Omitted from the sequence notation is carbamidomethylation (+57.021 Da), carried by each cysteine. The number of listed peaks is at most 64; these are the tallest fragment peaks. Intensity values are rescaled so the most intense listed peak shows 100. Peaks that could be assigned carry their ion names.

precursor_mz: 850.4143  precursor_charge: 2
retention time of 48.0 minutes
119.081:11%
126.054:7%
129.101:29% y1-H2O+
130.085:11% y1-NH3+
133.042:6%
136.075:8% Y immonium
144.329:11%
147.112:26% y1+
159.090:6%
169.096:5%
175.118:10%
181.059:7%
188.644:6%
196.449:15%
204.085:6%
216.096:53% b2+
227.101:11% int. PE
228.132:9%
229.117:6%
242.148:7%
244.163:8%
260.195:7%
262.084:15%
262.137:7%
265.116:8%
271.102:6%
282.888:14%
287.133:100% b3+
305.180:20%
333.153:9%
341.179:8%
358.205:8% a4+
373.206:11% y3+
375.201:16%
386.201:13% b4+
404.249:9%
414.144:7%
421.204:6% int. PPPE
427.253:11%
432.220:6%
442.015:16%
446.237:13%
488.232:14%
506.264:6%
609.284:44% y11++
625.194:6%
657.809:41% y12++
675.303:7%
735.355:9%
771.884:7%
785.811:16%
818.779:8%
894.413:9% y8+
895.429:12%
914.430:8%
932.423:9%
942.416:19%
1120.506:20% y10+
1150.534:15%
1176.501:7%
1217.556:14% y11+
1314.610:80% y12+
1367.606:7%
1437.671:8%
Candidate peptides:
1. TNAVPPPESYAAEPEK | 99%
Mods: none
Formula: C75H114N18O27
Calculated monoisotopic mass: 1698.8101 Da
Precursor error: +2.3 ppm
Matched intensity: 52%
Bond coverage: 8 of 15
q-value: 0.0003
Precursor neutral mass: 1698.814 Da
Order not fixed by the main ion series: T1-N2, P7-E8, S9-E13, P14-E15
Probably co-isolated: TCTSVAFTQTNPEDK (2+), giving b2+ 262.084, y2+ 262.137, y4+ 488.232, y8+ 932.423, y10+ 1150.534, y13+ 1437.671

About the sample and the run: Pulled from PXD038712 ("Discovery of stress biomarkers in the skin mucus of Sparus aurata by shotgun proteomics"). Organism of origin: Sparus aurata. Sample conditions: material: skin mucus; treatment: repeated net-handling. Proteolytic enzyme: trypsin. Instrument for these spectra: Q Exactive.